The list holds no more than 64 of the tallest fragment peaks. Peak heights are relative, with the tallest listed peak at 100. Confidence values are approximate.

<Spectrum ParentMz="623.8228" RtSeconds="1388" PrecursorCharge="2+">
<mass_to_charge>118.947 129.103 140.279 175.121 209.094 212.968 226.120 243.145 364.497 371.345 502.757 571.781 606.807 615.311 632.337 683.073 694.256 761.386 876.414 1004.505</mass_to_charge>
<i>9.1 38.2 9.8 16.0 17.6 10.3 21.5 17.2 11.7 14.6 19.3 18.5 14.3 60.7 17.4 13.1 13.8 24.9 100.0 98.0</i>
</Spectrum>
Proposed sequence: NKKDELQSER
Conf.: 99%
Elemental formula: C50H87N17O20
Monoisotopic mass: 1245.6313 Da
Explained intensity: 69%
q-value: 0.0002
Protein match: Structural maintenance of chromosomes protein 3 (SMC3, Q9UQE7)
Position in protein: 460-469
Protein's organism: Homo sapiens
Neutral mass: 1245.631 Da
Order not fixed by the main ion series: N1-K2, L6-E9
Labelled peaks:
* 175.121 = y1
* 226.120 = b2-17
* 243.145 = b2
* 502.757 = y8(2+)
* 615.311 = b5
* 632.337 = y5
* 761.386 = y6
* 876.414 = y7
* 1004.505 = y8

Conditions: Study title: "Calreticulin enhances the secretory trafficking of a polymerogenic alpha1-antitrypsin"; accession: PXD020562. The sample is from Homo sapiens. Sample details: strain: Huh7.5; material: hepatoma cells; treatment: transfected with eYFP-ATZ; extract: GFP-Trap pull-down of eYFP-ATZ. The digestion used trypsin. Fragmentation mode: HCD.